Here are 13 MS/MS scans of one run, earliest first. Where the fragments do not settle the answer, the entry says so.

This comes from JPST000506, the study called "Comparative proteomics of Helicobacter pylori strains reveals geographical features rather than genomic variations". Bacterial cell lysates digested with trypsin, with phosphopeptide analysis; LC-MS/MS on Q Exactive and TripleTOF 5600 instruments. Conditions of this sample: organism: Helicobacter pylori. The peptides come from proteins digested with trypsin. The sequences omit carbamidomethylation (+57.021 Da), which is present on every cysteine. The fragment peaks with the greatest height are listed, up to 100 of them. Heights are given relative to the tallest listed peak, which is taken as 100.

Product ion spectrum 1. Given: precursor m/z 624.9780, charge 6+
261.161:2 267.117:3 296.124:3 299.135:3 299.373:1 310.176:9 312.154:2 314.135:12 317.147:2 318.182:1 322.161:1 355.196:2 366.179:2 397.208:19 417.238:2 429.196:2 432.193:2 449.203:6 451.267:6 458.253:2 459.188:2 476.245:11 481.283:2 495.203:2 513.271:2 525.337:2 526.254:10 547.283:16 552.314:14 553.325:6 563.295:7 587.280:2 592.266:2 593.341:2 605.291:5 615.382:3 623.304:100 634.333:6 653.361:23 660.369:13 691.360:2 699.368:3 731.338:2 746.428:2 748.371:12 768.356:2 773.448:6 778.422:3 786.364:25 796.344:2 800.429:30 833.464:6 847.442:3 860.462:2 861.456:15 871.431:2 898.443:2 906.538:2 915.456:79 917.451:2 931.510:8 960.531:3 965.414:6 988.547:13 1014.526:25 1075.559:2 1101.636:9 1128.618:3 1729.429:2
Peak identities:
310.18	y2
397.21	y3
526.25	y4
623.30	y5
312.15	y5++
786.36	y6
317.15	b4
605.29	y5-H2O
768.36	y6-H2O
299.14	b4-H2O
634.33	b12-H2O++
847.44	b16-H2O++
296.12	internal PSE-H2O
314.14	internal PSE
Putative peptide: SASALMVVCPLRPSELLPHNHYMQNLYPESYK, 0.60; alternatively something unlisted, 0.40
Neutral mass: 3743.824 Da
Likely interfering peptide: RKYDANLVDFTTYLR (3+), giving y3 451.27, y4 552.31, b4 563.30, y5 653.36, b6 748.37, y6 800.43, b7 861.46, y7 915.46, b8 960.53, y8 1014.53, b9 1075.56

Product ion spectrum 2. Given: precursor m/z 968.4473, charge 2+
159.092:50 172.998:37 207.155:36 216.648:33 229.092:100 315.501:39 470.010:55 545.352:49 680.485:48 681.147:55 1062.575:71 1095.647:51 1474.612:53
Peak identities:
1062.58	y10
229.09	b2
159.09	imm(W)
Putative peptide: NNWGNGCAGVEETLSSLK, 0.60; alternatively something unlisted, 0.40
Neutral mass: 1934.880 Da

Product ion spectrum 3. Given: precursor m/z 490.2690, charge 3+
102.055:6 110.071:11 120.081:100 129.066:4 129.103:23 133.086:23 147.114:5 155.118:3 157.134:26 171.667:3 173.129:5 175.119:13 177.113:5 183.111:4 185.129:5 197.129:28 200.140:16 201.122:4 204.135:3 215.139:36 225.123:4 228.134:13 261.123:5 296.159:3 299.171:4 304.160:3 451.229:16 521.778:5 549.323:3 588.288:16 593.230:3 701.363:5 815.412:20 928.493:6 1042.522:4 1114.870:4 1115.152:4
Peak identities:
175.12	y1
304.16	y2
451.23	y3
588.29	y4
701.36	y5
815.41	y6
928.49	y7
1042.52	y8
521.78	y8++
225.12	b2-H2O
296.16	b3-H2O
102.06	a1
215.14	a2
157.13	internal LA-CO
185.13	internal LA
200.14	internal LN-CO
228.13	internal LN
299.17	internal ALN
110.07	imm(H)
120.08	imm(F)
Putative peptide: ELALNLNLHFER, 0.99
Modified residues: none | Chemical formula: C66H105N19O19 | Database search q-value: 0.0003 | Neutral mass: 1467.785 Da

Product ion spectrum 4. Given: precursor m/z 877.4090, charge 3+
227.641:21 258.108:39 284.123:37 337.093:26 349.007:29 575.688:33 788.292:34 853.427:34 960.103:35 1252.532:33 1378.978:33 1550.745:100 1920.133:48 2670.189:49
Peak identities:
853.43	y7
1550.75	y14
258.11	b2
284.12	internal PGE
Putative peptide: QEMFDTAASVPGEETAIFAEACKK, 0.60; alternatively something unlisted, 0.40
Neutral mass: 2629.205 Da

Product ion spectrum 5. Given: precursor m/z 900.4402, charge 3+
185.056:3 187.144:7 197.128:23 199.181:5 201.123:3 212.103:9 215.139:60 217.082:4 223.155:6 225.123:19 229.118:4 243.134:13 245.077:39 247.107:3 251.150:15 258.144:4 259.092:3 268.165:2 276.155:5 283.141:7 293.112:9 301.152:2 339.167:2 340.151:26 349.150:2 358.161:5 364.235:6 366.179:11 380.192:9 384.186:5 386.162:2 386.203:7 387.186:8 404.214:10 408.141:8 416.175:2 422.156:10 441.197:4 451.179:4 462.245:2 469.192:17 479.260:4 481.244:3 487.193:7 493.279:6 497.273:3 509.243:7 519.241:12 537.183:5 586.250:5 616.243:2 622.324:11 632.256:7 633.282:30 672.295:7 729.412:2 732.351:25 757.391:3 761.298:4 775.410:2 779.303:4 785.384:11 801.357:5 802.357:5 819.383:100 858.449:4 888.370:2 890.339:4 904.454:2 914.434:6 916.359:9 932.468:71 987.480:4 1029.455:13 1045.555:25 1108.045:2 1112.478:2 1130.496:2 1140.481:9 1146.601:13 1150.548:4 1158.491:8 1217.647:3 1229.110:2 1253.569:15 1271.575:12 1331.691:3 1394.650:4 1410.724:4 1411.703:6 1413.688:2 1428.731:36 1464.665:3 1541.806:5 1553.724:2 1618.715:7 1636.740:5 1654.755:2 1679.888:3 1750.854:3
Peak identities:
276.16	y2
404.21	y3
519.24	y4
633.28	y5
732.35	y6
819.38	y7
932.47	y8
1045.56	y9
1146.60	y10
1217.65	y11
1331.69	y12
1428.73	y13
1541.81	y14
243.13	b2
358.16	b3
779.30	b6
1158.49	b9
1271.58	b10
1553.72	b13
1654.76	b14
258.14	y2-H2O
386.20	y3-H2O
387.19	y3-NH3
802.36	y7-NH3
1410.72	y13-H2O
1411.70	y13-NH3
225.12	b2-H2O
340.15	b3-H2O
469.19	b4-H2O
632.26	b5-H2O
761.30	b6-H2O
890.34	b7-H2O
1140.48	b9-H2O
1253.57	b10-H2O
1464.67	b12-H2O
1636.74	b14-H2O
215.14	a2
1130.50	a9
201.12	internal IS
212.10	internal PN
217.08	internal DE-CO
223.16	internal LH-CO
229.12	internal LD
245.08	internal DE
251.15	internal LH
259.09	internal EE
283.14	internal PNA
293.11	internal EY
301.15	internal SVN
364.24	internal LHL
380.19	internal ELH
384.19	internal PNAT
408.14	internal DEY
416.18	internal SVND
422.16	internal EYE
462.25	internal HLPN
493.28	internal ELHL
497.27	internal PNATL
537.18	internal DEYE
Putative peptide: ELDEYEELHLPNATLISVNDQEK, 0.99
Modified residues: none | Chemical formula: C117H183N29O44 | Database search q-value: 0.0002 | Neutral mass: 2698.299 Da

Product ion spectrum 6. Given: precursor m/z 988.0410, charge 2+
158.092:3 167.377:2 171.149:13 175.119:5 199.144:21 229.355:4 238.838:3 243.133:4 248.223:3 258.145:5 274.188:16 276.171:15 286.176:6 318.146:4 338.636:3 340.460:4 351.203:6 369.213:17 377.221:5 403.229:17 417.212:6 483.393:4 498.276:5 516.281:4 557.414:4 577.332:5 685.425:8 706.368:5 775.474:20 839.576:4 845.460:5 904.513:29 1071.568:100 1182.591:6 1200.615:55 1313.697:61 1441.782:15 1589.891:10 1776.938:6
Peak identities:
175.12	y1
274.19	y2
403.23	y3
1071.57	y9
1200.62	y10
1313.70	y11
1441.78	y12
1776.94	y15
199.14	b2
286.18	b3
775.47	b7
904.51	b8
158.09	y1-NH3
1182.59	y10-H2O
369.21	b4-H2O
516.28	b5-H2O
171.15	a2
243.13	internal LE
276.17	internal FK
377.22	internal TFK
Putative peptide: VVSTFKLEPETLLDEVR, 0.99
Modified residues: none | Chemical formula: C89H147N21O29 | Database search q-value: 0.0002 | Neutral mass: 1974.067 Da

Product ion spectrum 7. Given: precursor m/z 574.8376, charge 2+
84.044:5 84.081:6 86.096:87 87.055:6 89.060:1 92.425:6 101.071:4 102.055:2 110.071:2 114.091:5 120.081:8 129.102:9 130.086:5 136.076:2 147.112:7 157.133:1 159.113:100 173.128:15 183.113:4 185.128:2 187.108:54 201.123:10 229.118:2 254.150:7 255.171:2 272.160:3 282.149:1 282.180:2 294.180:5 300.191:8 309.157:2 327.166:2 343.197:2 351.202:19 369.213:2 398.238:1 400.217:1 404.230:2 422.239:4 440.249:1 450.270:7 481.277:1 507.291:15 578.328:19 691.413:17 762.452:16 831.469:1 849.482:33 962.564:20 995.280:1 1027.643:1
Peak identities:
147.11	y1
294.18	y2
351.20	y3
450.27	y4
507.29	y5
578.33	y6
691.41	y7
762.45	y8
849.48	y9
962.56	y10
187.11	b2
300.19	b3
129.10	y1-H2O
130.09	y1-NH3
831.47	y9-H2O
282.18	b3-H2O
369.21	b4-H2O
440.25	b5-H2O
159.11	a2
157.13	internal AL-CO
173.13	internal LS-CO
183.11	internal LS-H2O
185.13	internal AL
201.12	internal LS
254.15	internal LSA-H2O
272.16	internal LSA
343.20	internal SALA
84.08	imm(K-NH3)
86.10	imm(L/I)
120.08	imm(F)
Putative peptide: SVLSALAGVGFK, 0.99
Modified residues: none | Chemical formula: C53H89N13O15 | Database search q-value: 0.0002 | Neutral mass: 1147.661 Da

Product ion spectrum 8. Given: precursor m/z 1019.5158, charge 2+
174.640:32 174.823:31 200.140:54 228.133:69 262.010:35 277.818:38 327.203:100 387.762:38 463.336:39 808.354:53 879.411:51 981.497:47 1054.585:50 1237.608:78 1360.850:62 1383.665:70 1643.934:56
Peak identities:
808.35	y7
879.41	y8
1383.67	y14
228.13	b2
327.20	b3
1237.61	y12-H2O
200.14	a2
Putative peptide: NIVVTQAGTGAFANFLDGDK, 0.90
Modified residues: none | Chemical formula: C90H140N24O30 | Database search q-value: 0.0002 | Neutral mass: 2037.017 Da

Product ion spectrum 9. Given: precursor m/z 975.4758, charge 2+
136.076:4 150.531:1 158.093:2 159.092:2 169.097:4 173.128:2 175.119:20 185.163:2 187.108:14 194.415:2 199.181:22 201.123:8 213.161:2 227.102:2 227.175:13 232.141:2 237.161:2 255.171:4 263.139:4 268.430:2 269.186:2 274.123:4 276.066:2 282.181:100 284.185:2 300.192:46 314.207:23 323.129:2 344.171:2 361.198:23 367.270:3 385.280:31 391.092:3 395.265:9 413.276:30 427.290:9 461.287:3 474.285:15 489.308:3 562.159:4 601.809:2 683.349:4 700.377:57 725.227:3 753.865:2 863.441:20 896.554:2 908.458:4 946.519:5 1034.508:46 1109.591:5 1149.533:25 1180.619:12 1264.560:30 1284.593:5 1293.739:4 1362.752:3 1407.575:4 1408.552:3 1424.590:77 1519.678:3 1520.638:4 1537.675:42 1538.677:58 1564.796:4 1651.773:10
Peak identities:
175.12	y1
361.20	y2
474.29	y3
700.38	y5
863.44	y6
1034.51	y8
1149.53	y9
1264.56	y10
1424.59	y11
1537.68	y12
187.11	b2
300.19	b3
413.28	b4
158.09	y1-NH3
344.17	y2-NH3
683.35	y5-NH3
1407.58	y11-NH3
1520.64	y12-NH3
169.10	b2-H2O
282.18	b3-H2O
395.27	b4-H2O
385.28	a4
173.13	internal SL-CO
199.18	internal LI-CO
201.12	internal SL
227.10	internal PE
227.18	internal LI
274.12	internal IC
276.07	internal CD
314.21	internal SLI
391.09	internal CDD
427.29	internal SLII
136.08	imm(Y)
159.09	imm(W)
1538.68	y12 iso1
Putative peptide: VSLIICDDGNYPEIWR, 0.99
Modified residues: only the fixed ones | Chemical formula: C87H132N22O27S | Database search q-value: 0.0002 | Neutral mass: 1948.937 Da

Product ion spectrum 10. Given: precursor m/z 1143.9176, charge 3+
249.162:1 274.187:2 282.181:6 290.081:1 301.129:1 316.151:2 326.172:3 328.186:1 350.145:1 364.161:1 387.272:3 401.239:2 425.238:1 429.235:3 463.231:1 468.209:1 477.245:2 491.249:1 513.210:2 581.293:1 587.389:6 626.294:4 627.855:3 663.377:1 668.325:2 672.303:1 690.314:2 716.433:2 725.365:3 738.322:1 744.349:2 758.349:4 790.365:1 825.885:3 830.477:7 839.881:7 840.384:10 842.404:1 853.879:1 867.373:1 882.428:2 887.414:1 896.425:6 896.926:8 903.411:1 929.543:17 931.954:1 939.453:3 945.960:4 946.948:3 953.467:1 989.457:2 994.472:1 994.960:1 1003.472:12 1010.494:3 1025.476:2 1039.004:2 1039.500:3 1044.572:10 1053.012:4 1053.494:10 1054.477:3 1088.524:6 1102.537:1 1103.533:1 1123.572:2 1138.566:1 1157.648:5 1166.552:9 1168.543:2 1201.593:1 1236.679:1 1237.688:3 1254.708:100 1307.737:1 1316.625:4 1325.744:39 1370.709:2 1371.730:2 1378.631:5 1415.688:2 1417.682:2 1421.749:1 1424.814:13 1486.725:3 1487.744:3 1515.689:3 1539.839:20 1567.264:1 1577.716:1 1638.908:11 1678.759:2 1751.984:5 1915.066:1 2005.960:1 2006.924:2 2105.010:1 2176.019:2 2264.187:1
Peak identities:
274.19	y2
387.27	y3
587.39	y5
716.43	y6
830.48	y7
929.54	y8
1044.57	y9
1157.65	y10
1254.71	y11
627.86	y11++
1325.74	y12
663.38	y12++
1424.81	y13
1539.84	y14
1638.91	y15
1751.98	y16
1915.07	y17
2264.19	y20
1370.71	y24++
429.24	b4
690.31	b6
1166.55	b10
1378.63	b12
1515.69	b13
758.35	b13++
1678.76	b14
839.88	b14++
896.43	b15++
945.96	b16++
2005.96	b17
1003.47	b17++
2105.01	b18
1053.01	b18++
2176.02	b19
1088.52	b19++
1237.69	y11-NH3
1307.74	y12-H2O
282.18	b3-H2O
672.30	b6-H2O
887.41	b15-H2O++
994.47	b17-H2O++
401.24	a4
1138.57	a10
290.08	internal EC
301.13	internal HY
316.15	internal SVE
326.17	internal LPD
328.19	internal LVD
350.15	internal PDH
364.16	internal PEH
425.24	internal PLDV
463.23	internal HLPD
477.25	internal PEHL
491.25	internal YLVD
513.21	internal PDHY
626.29	internal PDHYL
668.33	internal PLDVNE
725.37	internal PDHYLV
840.38	b14++ iso1
896.93	b15++ iso1
994.96	b17-H2O++ iso1
Putative peptide: ISVECTPEHLPDHYLVDVAPLDVNESILVR, 0.99
Modified residues: only the fixed ones | Chemical formula: C152H241N39O49S | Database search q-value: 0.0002 | Neutral mass: 3428.731 Da

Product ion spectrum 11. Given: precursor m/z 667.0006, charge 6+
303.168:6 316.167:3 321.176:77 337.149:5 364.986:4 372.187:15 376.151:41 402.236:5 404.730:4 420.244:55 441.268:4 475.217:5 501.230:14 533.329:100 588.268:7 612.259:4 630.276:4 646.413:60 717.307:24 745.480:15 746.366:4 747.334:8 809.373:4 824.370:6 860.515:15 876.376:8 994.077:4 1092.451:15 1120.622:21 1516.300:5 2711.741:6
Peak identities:
321.18	y3
420.24	y4
533.33	y5
646.41	y6
745.48	y7
860.52	y8
1120.62	y10
824.37	b14++
303.17	y3-H2O
402.24	y4-H2O
372.19	internal ENK
376.15	internal PYD
441.27	internal DVIL
475.22	internal PYDV
501.23	internal EENK
Putative peptide: SISHNLHDLGHFCEIISSISEENKEPYDVILVSSK, 0.90
Modified residues: only the fixed ones | Chemical formula: C175H274N46O59S | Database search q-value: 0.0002 | Neutral mass: 3995.960 Da

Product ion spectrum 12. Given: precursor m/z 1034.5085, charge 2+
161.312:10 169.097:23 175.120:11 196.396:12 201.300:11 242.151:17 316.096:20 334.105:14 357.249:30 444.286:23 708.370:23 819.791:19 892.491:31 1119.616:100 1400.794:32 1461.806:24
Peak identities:
357.25	y3
444.29	y4
1461.81	y13
334.11	b3
316.10	b3-H2O
Putative peptide: EGM(ox)LCGYESIQNLLSPLK, 0.60; alternatively something unlisted, 0.40
Neutral mass: 2067.002 Da

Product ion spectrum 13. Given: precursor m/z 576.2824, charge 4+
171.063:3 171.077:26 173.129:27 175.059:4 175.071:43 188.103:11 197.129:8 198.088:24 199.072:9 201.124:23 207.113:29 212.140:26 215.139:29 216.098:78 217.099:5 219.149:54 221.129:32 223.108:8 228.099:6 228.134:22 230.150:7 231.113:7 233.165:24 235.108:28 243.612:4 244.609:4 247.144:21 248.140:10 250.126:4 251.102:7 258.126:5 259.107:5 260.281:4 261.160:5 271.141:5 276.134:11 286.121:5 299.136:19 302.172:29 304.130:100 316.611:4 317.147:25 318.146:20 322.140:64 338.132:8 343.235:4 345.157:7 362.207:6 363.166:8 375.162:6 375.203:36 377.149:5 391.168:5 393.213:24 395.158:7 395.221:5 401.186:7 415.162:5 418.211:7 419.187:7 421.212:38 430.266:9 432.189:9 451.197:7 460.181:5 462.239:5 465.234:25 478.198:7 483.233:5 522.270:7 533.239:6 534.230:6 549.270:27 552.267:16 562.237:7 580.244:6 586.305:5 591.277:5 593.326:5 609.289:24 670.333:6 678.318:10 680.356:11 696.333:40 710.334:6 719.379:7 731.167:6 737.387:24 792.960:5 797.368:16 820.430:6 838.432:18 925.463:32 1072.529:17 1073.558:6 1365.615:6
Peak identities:
175.07	b2
322.14	b3
421.21	b4
549.27	b5
696.33	b6
230.15	y2-CH4SO
276.13	y2-H2O
343.24	y3-CH4SO
925.46	y8-H2O
304.13	b3-H2O
678.32	b6-H2O
393.21	a4
299.14	internal TNT-H2O
317.15	internal TNT
345.16	internal NTF-H2O
362.21	internal FLT
363.17	internal NTF
375.20	internal FVQ
462.24	internal SFVQ
522.27	internal FVQF
Putative peptide: SSFVQFLTNTFSTGSYQLM(ox)K, 0.90
Modified residues: oxidation on M19 | Chemical formula: C104H156N24O33S | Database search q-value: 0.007 | Neutral mass: 2301.100 Da